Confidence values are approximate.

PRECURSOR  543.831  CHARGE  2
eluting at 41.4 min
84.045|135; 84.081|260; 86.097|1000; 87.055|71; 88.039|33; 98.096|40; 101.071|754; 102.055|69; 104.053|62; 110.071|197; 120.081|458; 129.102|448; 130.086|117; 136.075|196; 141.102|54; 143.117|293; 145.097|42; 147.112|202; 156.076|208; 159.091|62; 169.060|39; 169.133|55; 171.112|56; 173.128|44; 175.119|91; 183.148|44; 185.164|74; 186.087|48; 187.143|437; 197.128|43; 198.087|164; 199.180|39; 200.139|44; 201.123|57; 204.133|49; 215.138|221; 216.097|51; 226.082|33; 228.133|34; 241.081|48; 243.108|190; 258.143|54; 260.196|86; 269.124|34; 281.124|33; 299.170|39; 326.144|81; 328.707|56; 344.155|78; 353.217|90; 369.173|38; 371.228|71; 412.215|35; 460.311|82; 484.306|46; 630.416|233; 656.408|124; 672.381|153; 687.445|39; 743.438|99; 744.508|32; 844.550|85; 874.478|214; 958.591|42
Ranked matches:
#1 [+57.0215]-ANTIGISLIK (85%)
#2 something unlisted (15%)
Molecular formula: C48H87N13O15; Intensity explained: 46%; Bonds covered: 7 of 9; Order not fixed by the main ion series: G5-I6, S7-L8
Matched peaks: 84.081 is imm. K-17, 86.097 is imm. L/I, 87.055 is imm. N, 101.071 is a1, 129.102 is y1-18, 130.086 is y1-17, 147.112 is y1, 226.082 is b2-17, 243.108 is b2, 258.143 is internal GIS, 260.196 is y2, 326.144 is b3-18, 344.155 is b3, 371.228 is internal IGIS, 460.311 is y4, 630.416 is y6, 844.550 is y8, 958.591 is y9

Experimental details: The sample: material: liver. Protein cleavage by trypsin. Acquired with HCD fragmentation.